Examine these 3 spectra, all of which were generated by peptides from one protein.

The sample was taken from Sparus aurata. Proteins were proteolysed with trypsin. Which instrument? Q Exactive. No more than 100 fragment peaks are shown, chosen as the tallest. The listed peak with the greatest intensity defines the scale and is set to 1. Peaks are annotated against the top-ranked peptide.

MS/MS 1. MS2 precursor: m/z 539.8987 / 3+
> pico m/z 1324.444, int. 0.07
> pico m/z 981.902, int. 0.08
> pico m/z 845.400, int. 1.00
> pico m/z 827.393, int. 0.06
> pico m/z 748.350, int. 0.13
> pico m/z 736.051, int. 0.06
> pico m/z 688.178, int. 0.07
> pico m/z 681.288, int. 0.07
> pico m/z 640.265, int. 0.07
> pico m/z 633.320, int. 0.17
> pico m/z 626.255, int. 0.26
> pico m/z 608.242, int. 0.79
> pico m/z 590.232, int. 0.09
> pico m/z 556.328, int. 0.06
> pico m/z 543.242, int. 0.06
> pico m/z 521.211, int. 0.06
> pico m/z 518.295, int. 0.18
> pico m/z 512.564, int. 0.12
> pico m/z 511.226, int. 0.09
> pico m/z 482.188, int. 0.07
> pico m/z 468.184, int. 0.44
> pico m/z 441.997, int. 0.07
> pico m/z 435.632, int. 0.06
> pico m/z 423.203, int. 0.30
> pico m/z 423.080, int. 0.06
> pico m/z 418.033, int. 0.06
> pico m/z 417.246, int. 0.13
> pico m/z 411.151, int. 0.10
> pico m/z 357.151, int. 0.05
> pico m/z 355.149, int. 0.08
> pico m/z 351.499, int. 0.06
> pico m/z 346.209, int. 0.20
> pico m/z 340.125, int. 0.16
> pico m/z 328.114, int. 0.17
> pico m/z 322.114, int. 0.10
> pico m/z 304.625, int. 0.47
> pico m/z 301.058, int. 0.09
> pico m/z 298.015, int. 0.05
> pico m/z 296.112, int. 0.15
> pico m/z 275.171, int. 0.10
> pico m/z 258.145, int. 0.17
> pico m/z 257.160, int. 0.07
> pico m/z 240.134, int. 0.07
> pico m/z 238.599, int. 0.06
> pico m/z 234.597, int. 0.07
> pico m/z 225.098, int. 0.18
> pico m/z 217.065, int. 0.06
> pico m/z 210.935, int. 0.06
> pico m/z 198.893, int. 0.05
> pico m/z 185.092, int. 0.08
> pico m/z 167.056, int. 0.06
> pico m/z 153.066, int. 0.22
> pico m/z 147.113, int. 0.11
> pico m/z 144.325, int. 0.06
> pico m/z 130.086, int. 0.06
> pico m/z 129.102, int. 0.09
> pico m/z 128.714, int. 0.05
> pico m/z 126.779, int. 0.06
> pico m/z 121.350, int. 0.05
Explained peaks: 129.102 is y1-H2O, 130.086 is y1-NH3, 147.113 is y1, 225.098 is b2, 234.597 is b4++, 257.160 is y2-H2O, 258.145 is y2-NH3, 275.171 is y2, 304.625 is b6-H2O++, 322.114 is b3-H2O, 328.114 is internal PDD, 340.125 is b3, 346.209 is y3, 417.246 is y4, 423.203 is y8++, 468.184 is b4, 518.295 is y5, 521.211 is b5-H2O, 608.242 is b6-H2O, 626.255 is b6, 633.320 is y6, 748.350 is y7, 827.393 is y8-H2O, 845.400 is y8
Candidate: HSDQASM[Oxidation]PDDTAAQK
Probability correct: 99%

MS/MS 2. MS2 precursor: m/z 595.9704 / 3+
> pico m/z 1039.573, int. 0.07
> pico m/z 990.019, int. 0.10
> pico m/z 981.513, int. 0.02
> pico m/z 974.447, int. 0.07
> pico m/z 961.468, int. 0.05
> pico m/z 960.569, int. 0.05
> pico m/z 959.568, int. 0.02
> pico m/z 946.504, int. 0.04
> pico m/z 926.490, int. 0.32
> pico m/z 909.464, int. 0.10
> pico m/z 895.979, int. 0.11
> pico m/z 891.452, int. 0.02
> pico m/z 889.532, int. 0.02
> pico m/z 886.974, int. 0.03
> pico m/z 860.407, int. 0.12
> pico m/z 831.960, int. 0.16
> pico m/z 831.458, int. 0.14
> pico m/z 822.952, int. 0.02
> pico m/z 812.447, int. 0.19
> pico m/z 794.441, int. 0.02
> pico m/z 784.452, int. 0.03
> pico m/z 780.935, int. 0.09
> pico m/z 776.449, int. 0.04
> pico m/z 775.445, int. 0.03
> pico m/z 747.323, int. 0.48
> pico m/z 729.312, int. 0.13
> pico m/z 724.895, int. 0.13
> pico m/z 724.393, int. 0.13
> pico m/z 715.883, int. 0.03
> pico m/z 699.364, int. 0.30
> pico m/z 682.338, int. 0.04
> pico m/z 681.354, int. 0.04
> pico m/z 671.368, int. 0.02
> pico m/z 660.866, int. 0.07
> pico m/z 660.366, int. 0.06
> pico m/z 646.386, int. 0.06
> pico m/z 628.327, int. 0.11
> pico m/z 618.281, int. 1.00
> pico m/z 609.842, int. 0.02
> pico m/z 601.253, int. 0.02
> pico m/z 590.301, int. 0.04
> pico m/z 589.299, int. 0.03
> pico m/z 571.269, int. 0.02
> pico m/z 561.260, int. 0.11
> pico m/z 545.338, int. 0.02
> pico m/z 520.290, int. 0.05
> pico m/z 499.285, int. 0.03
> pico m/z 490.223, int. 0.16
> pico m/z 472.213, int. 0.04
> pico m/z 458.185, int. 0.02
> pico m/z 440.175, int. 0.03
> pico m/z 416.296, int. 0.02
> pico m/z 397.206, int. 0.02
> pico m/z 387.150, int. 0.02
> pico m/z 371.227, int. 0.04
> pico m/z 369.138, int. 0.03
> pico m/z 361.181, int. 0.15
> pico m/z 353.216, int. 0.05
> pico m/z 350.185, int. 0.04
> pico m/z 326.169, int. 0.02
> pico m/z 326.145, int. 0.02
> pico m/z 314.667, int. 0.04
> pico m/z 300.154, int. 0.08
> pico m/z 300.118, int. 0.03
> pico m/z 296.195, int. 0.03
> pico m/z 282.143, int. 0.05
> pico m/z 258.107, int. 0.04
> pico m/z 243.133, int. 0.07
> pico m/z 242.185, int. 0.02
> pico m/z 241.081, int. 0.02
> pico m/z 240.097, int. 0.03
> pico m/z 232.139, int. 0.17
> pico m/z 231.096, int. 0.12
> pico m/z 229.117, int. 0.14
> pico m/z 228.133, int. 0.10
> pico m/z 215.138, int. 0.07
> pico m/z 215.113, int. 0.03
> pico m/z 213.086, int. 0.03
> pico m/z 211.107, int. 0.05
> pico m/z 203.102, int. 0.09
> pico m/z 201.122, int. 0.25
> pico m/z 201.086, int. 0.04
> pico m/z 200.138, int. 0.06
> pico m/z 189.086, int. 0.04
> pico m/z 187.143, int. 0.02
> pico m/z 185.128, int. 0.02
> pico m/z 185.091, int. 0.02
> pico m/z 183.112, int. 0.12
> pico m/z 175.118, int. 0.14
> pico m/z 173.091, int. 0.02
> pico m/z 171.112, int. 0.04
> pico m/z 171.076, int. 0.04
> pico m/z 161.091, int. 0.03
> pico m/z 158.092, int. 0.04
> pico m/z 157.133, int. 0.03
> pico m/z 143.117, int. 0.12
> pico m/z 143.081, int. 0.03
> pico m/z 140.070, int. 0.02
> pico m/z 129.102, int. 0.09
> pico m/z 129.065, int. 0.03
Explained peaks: 129.065 is internal GA, 157.133 is internal AL-CO, 158.092 is y1-NH3, 173.091 is internal EA-CO, 175.118 is y1, 185.128 is internal AL, 200.138 is internal LN-CO, 201.086 is internal EA, 215.113 is y2-NH3, 215.138 is internal LE-CO, 228.133 is internal LN, 232.139 is y2, 240.097 is internal EQ-H2O, 242.185 is b2, 243.133 is internal LE, 258.107 is internal EQ, 314.667 is b5++, 350.185 is b6++, 353.216 is b3-H2O, 361.181 is y3, 369.138 is internal EQE-H2O, 371.227 is b3, 387.150 is internal EQE, 458.185 is internal EQEA, 472.213 is y4-H2O, 490.223 is y4, 499.285 is b4, 520.290 is b9++, 561.260 is y5, 571.269 is y11-NH3++, 601.253 is y6-NH3, 618.281 is y6, 628.327 is b5, 671.368 is a6, 681.354 is b6-H2O, 682.338 is b6-NH3, 699.364 is b6, 729.312 is y7-H2O, 747.323 is y7, 784.452 is a7, 794.441 is b7-H2O, 812.447 is b7, 860.407 is y8, 909.464 is b8-NH3, 926.490 is b8, 974.447 is y9, 1039.573 is b9
Candidate: KLEQEALNLEGAEEGR
Probability correct: 99%
Likely co-fragmented peptide: EVAVSTETLQTSRSEITEIKR (4+), giving 229.117 is b2, 300.154 is b3, 416.296 is y3, 545.338 is y4, 646.386 is y5

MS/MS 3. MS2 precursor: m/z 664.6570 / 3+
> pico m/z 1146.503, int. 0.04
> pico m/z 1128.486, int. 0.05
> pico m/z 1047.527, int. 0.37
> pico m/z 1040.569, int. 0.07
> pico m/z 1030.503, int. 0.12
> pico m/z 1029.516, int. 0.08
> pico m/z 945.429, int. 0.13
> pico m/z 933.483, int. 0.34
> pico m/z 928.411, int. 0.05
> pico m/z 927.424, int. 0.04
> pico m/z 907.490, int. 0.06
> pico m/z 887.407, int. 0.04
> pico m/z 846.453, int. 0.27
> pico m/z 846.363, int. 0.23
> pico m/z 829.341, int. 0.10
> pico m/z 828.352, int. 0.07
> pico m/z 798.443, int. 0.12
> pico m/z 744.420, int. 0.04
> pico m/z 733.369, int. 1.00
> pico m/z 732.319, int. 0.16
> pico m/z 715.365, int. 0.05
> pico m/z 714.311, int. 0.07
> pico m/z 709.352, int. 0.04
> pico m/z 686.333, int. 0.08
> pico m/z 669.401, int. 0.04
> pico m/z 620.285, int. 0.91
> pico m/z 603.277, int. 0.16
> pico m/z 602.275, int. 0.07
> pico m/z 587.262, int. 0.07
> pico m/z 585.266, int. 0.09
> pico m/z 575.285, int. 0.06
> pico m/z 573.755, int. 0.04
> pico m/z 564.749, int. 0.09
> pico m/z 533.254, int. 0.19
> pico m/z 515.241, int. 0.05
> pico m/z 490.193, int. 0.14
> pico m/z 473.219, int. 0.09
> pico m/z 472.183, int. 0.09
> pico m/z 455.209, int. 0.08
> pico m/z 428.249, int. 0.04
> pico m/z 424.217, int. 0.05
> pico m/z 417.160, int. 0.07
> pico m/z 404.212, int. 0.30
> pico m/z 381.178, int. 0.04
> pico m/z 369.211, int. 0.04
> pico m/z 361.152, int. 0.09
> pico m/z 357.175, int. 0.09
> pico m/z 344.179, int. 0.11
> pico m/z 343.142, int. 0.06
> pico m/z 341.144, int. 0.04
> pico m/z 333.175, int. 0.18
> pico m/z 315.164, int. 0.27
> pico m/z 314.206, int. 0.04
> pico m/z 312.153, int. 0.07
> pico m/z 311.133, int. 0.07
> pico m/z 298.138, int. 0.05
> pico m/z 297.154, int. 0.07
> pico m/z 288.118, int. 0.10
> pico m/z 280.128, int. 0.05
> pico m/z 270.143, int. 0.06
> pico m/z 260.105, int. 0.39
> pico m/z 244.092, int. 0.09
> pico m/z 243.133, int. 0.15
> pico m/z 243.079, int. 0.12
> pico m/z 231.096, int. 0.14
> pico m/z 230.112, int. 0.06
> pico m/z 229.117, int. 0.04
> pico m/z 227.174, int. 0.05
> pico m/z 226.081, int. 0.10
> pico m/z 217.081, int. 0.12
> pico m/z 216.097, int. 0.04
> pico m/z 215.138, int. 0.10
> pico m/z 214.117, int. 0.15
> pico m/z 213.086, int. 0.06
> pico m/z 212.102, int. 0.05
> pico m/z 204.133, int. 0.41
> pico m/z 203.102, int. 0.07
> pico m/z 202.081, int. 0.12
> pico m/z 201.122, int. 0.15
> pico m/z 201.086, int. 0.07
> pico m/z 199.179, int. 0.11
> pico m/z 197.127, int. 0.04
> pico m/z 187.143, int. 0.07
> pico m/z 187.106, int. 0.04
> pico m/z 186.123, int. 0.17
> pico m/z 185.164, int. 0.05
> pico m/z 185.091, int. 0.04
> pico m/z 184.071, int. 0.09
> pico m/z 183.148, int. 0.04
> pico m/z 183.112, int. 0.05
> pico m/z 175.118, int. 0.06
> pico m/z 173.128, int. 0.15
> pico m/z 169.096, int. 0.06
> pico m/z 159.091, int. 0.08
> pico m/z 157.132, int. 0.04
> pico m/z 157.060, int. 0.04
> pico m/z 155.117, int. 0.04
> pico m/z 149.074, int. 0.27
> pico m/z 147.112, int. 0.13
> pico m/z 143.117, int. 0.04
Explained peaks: 147.112 is y1, 173.128 is internal SL-CO, 183.112 is internal SL-H2O, 184.071 is internal NS-H2O, 186.123 is y2-H2O, 187.106 is y2-NH3, 199.179 is internal LL-CO, 201.086 is internal EA, 201.122 is internal SL, 202.081 is internal NS, 203.102 is internal TE-CO, 204.133 is y2, 212.102 is internal QT-H2O, 213.086 is internal TE-H2O, 214.117 is internal NV, 215.138 is internal EL-CO, 216.097 is internal EN-CO, 217.081 is internal SE, 226.081 is internal EN-H2O, 227.174 is internal LL, 230.112 is internal QT, 231.096 is internal TE, 243.079 is b2-NH3, 243.133 is internal EL, 244.092 is internal EN, 260.105 is b2, 288.118 is internal SEA, 314.206 is internal SLL, 315.164 is y3-H2O, 333.175 is y3, 343.142 is b3-H2O, 344.179 is internal TEL, 357.175 is internal LEN, 361.152 is b3, 404.212 is y4, 417.160 is internal SEAE, 428.249 is internal NSLL, 472.183 is b4-H2O, 473.219 is internal TELE, 490.193 is b4, 515.241 is y5-H2O, 533.254 is y5, 575.285 is a5, 585.266 is b5-H2O, 602.275 is y6-H2O, 603.277 is b5, 620.285 is y6, 686.333 is y13-H2O++, 714.311 is b6-H2O, 715.365 is y7-H2O, 732.319 is b6, 733.369 is y7, 828.352 is b7-H2O, 829.341 is b7-NH3, 846.363 is b7, 846.453 is y8, 927.424 is b8-H2O, 928.411 is b8-NH3, 933.483 is y9, 945.429 is b8, 1029.516 is y10-H2O, 1030.503 is y10-NH3, 1047.527 is y10, 1128.486 is b10-H2O, 1146.503 is b10
Candidate: MQTELENVNSLLSEAEGK
Probability correct: 99%

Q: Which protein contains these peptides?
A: Myosin-9 (MYH9, A0A671YDP7).